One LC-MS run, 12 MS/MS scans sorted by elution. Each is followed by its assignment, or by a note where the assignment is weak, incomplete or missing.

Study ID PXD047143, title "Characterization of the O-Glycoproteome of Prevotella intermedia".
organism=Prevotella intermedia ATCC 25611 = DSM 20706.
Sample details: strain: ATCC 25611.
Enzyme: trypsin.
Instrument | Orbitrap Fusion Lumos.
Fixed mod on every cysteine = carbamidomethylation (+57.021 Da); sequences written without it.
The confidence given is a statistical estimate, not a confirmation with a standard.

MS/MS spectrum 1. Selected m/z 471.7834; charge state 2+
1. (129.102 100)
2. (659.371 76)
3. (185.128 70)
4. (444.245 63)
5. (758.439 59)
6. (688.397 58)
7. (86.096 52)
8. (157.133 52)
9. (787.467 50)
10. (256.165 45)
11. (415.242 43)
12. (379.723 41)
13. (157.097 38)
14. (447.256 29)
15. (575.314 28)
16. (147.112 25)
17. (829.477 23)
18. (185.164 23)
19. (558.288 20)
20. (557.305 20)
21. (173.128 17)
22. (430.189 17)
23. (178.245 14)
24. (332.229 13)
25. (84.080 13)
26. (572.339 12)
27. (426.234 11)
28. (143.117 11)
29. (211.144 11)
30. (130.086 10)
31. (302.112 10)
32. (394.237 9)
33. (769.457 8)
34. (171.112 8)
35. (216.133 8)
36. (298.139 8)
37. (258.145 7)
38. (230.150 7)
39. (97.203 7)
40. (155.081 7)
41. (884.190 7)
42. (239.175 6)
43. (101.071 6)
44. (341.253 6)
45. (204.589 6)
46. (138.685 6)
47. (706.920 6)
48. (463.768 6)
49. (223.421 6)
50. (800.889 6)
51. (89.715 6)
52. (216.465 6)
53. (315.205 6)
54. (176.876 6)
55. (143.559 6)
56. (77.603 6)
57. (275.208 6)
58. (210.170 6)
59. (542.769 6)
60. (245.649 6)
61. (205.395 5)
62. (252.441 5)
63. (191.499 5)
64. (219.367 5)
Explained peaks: y1 +K 147.11, y4 +PAE 444.25, y5 +K 572.34, y6 +S 659.37, y7 +V 758.44, y7 2+ 379.72, y8 +A 829.48, y8 2+ 415.24, b2 +LA 185.13, y1-H2O 129.10, y1-NH3 130.09, y2-H2O 258.15, y4-H2O 426.23, a2 157.13, int. AV-CO 143.12, int. AV 171.11, int. SK 216.13, int. PAE 298.14, int. VSK 315.21, immonium K-NH3 84.08, immonium L/I 86.10
Candidates: {"LAVSKPAEK": "secure, 99%"}
Elemental formula: C42H75N11O13; Backbone bonds with an ion: 6 of 8

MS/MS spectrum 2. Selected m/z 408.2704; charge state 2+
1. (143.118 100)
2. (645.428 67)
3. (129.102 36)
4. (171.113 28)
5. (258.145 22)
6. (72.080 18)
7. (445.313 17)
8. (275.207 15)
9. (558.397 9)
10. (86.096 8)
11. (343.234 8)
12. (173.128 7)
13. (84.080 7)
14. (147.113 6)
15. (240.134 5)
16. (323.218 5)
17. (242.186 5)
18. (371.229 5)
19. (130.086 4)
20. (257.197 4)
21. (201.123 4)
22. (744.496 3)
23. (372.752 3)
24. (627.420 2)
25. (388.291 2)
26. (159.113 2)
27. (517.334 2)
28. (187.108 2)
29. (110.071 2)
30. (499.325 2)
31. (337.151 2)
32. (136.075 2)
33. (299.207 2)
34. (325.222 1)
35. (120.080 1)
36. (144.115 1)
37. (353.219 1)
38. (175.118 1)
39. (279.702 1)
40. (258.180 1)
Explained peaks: y1 +K 147.11, y2 +K 275.21, y3 +L 388.29, y4 +G 445.31, y5 +L 558.40, y5 2+ 279.70, y6 +S 645.43, y6 2+ 323.22, y7 +V 744.50, y7 2+ 372.75, b2 +AV 171.11, b3 +S 258.15, b4 +L 371.23, y1-H2O 129.10, y1-NH3 130.09, y2-H2O 257.20, y2-NH3 258.18, y6-H2O 627.42, b3-H2O 240.13, b4-H2O 353.22, a2 143.12, a4 343.23, int. VS-CO 159.11, int. SL-CO 173.13, int. VS 187.11, int. SL 201.12, int. LK 242.19, int. GLK 299.21, immonium V 72.08, immonium K-NH3 84.08, immonium L/I 86.10
Candidates: {"AVSLGLKK": "secure, 99%"}
Elemental formula: C37H70N10O10; Backbone bonds with an ion: 7 of 7

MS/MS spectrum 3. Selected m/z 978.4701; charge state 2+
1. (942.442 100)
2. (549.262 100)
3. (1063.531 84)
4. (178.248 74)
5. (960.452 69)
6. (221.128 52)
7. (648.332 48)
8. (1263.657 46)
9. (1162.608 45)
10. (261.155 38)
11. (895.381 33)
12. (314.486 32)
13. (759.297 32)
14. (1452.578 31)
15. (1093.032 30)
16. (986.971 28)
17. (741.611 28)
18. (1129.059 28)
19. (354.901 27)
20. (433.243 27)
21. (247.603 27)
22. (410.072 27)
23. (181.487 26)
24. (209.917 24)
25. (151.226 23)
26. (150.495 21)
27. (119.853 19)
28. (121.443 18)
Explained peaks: y2 +NK 261.16, y5 +SSN 549.26, y6 +V 648.33, y10 1063.53, y11 +V 1162.61, y12 +T 1263.66, a2 221.13
Candidates: {"TFDNNTTVNTSIVSSNNK": "probable, 90%"}
Elemental formula: C80H130N24O33; Backbone bonds with an ion: 6 of 17

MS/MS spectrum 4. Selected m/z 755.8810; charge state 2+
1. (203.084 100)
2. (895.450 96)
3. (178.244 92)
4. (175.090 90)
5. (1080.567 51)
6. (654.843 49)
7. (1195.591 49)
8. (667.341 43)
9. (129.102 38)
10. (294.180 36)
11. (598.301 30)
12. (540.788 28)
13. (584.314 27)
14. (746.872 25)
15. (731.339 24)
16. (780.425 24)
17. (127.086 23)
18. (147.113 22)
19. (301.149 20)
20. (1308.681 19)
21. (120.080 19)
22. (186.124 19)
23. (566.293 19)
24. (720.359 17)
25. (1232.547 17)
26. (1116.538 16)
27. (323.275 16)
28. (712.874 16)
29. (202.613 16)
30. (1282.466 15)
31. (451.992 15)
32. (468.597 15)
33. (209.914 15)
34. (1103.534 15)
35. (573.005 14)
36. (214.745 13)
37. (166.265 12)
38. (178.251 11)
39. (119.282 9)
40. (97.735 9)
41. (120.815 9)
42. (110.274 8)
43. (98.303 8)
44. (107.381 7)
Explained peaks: y1 +K 147.11, y2 +F 294.18, y5 +GNT 566.29, y6 +T 667.34, y7 +I 780.43, y8 +D 895.45, y10 +GK 1080.57, y10 2+ 540.79, y11 +D 1195.59, y11 2+ 598.30, y12 +L 1308.68, y12 2+ 654.84, y13 2+ +M 720.36, b2 +AM 203.08, b7 731.34, b11 1116.54, y1-H2O 129.10, a2 175.09, prec-H2O 2+ 746.87, int. GK 186.12, int. DGK 301.15, immonium F 120.08
Candidates: {"AMLDGKDITGNTFK": "secure, 99%"}
Elemental formula: C65H107N17O22S; Backbone bonds with an ion: 11 of 13

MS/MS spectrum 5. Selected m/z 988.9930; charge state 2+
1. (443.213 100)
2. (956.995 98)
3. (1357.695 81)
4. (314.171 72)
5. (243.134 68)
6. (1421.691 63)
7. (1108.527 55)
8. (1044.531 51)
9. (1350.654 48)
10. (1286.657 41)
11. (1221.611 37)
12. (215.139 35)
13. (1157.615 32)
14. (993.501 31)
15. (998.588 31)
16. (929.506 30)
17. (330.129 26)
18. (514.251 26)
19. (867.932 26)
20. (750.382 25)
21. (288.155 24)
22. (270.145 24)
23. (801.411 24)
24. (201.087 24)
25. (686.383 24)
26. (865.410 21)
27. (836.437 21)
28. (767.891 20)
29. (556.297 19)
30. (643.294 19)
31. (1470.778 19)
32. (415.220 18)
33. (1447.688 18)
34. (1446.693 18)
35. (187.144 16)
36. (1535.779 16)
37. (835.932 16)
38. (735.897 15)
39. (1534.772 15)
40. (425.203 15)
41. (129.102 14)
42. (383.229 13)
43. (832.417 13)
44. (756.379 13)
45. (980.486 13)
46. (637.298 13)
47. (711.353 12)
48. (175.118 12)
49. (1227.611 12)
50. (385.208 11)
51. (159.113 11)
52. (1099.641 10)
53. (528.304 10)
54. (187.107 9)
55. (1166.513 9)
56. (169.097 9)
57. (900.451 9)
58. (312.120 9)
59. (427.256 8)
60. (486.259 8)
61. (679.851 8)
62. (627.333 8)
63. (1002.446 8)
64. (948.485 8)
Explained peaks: y1 +R 175.12, y5 637.30, y6 +L 750.38, y7 +D 865.41, y8 +K 993.50, y9 +D 1108.53, y10 +I 1221.61, y11 +E 1350.65, y12 +A 1421.69, y12 2+ 711.35, y13 +I 1534.77, y13 2+ 767.89, y14 2+ +E 832.42, y15 2+ +A 867.93, b2 +IE 243.13, b3 +A 314.17, b4 +E 443.21, b5 +I 556.30, b6 +A 627.33, b7 +E 756.38, b11 1227.61, y6-CH4SO 686.38, y7-CH4SO 801.41, y8-CH4SO 929.51, y9-CH4SO 1044.53, y10-CH4SO 1157.62, y11-CH4SO 1286.66, y12-CH4SO 1357.70, y13-CH4SO 1470.78, y13-CH4SO 2+ 735.90, y15-CH4SO 2+ 835.93, b4-H2O 425.20, a2 215.14, a4 415.22, a5 528.30, prec-CH4SO 2+ 957.00, prec-NH3 2+ 980.49, int. EA 201.09, int. EAE-H2O 312.12, int. EAE 330.13, int. AEIA 385.21, int. IAEI 427.26, int. EIDK 486.26, y15-CH4SO 2+ isotope 836.44, y13 isotope 1535.78
Candidates: {"IEAEIAEIDKDLSEM(ox)VR": "secure, 99%"}
Elemental formula: C83H141N21O32S; Backbone bonds with an ion: 12 of 16

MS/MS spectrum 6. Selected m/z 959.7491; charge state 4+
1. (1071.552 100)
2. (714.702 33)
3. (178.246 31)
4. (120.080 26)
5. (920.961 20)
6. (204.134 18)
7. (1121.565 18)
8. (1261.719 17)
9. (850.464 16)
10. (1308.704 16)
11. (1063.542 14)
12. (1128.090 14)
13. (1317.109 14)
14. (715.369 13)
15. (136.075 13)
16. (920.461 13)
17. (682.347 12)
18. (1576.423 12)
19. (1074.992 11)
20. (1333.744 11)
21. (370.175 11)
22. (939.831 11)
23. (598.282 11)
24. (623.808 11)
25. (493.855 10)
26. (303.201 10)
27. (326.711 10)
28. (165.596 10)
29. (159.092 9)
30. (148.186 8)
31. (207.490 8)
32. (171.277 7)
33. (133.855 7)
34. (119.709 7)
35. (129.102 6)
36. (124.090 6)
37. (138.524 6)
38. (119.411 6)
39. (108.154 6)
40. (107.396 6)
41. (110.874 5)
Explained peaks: y2 +GK 204.13, y3 +V 303.20, y11 1308.70, y19 2+ 1071.55, y19 3+ 714.70, y20 2+ +L 1128.09, b11 1121.57, b13 2+ +IE 682.35, y1-H2O 129.10, int. PGSQID 598.28, immonium F 120.08, immonium Y 136.08
Candidates: {"TKGGM(ox)IVDVFGIEAFLPGSQIDVHPIRDYDVFVGK": "uncertain, 60%"}

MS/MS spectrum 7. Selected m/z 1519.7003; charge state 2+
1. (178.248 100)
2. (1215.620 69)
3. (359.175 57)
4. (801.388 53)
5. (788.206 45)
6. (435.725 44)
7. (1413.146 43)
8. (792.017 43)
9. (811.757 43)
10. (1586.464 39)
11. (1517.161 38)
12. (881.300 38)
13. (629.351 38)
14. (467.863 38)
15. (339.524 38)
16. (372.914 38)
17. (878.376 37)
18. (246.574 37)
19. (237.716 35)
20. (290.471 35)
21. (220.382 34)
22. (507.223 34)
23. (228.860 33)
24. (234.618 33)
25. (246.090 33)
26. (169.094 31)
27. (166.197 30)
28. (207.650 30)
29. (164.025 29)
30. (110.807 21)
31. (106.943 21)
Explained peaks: y6 801.39, y10 1215.62, b2 +NM 246.09, b3 +L 359.18
Candidates: {"NMLFNPEESIDFNGNTGPFIQYTYAR": "uncertain, 60%"}

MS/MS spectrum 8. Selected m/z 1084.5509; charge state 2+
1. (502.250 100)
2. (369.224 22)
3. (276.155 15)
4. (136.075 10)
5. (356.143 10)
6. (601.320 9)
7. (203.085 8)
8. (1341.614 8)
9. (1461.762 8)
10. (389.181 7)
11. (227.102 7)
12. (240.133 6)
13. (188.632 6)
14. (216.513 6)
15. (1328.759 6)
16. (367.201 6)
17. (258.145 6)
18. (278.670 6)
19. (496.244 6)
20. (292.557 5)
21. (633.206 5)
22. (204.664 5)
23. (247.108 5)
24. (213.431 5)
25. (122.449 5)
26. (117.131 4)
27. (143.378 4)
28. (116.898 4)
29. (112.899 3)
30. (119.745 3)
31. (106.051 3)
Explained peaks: y2 +EK 276.16, y4 +PE 502.25, y5 +V 601.32, b2 +MA 203.09, b13 1341.61, y2-H2O 258.15, int. PE 227.10, int. PEE 356.14, immonium Y 136.08
Candidates: {"MAYTAGLSFNLGDIIVPEEK": "probable, 90%"}
Elemental formula: C98H154N22O31S; Backbone bonds with an ion: 5 of 19

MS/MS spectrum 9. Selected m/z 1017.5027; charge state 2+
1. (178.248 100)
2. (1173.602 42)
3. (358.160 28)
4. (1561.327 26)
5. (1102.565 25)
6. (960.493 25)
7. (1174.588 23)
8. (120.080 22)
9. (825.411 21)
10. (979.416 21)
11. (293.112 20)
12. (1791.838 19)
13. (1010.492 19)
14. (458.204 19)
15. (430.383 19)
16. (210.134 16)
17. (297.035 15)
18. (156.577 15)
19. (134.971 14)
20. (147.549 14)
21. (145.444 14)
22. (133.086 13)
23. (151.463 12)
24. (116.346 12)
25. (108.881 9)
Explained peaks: y9 960.49, y11 +AA 1102.57, y12 +A 1173.60, b3 +LED 358.16, immonium F 120.08
Candidates: {"LEDIENFAAAVCDLGIGAR": "probable, 90%"}
Elemental formula: C87H140N24O30S; Backbone bonds with an ion: 4 of 18

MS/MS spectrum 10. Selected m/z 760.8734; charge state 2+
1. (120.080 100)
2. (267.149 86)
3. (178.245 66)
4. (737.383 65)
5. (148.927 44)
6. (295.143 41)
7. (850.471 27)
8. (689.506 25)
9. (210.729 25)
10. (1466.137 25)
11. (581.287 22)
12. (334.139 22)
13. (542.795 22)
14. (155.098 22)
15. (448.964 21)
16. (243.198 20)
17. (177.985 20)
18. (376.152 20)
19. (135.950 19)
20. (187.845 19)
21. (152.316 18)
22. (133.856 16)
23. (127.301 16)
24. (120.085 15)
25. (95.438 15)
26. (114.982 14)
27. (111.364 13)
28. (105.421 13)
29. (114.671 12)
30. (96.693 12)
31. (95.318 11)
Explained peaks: y7 737.38, y8 +I 850.47, b2 +FF 295.14, a2 267.15, int. ADF 334.14, immonium F 120.08
Candidates: {"FFFDNIADFIGSK": "probable, 90%"}
Elemental formula: C74H101N15O20; Backbone bonds with an ion: 3 of 12

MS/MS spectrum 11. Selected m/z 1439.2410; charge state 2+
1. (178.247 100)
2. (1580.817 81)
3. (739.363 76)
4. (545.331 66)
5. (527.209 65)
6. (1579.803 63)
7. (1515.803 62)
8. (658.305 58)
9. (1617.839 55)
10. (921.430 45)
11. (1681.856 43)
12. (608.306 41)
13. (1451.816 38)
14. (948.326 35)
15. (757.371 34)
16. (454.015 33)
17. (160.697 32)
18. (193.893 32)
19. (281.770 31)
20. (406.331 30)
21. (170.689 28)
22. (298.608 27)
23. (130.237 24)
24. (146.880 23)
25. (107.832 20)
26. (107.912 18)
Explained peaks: y6 608.31, y15 1579.80, b7 658.31, b8 +V 757.37, y9-CH4SO 921.43, y15-CH4SO 1515.80, b6-H2O 527.21, b8-H2O 739.36, y15 isotope 1580.82
Candidates: {"ESGVGDIVLLDVTPLTLGIETM(ox)GGVM(ox)TK": "uncertain, 60%"}

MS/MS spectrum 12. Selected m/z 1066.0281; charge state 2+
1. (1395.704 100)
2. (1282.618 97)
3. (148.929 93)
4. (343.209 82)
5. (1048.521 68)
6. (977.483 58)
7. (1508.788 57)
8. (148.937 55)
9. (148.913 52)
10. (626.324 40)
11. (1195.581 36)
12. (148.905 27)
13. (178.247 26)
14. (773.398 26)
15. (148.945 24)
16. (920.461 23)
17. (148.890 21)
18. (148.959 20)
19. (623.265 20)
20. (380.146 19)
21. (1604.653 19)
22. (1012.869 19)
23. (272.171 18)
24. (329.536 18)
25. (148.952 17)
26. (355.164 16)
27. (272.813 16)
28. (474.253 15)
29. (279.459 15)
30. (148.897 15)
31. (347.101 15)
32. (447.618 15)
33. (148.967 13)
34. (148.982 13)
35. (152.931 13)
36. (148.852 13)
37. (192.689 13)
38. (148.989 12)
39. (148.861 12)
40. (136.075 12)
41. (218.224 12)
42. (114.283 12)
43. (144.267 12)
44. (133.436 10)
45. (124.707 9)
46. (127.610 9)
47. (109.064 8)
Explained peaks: y2 +PR 272.17, y3 +A 343.21, y6 +PAD 626.32, y7 +F 773.40, y8 +F 920.46, y9 +G 977.48, y10 +A 1048.52, y11 +F 1195.58, y12 +S 1282.62, y13 +L 1395.70, y14 +L 1508.79, b6 623.27, int. TDY 380.15, immonium Y 136.08
Candidates: {"SGVTDYLLSFAGFFPADAPR": "secure, 99%"}
Elemental formula: C100H143N23O29; Backbone bonds with an ion: 11 of 19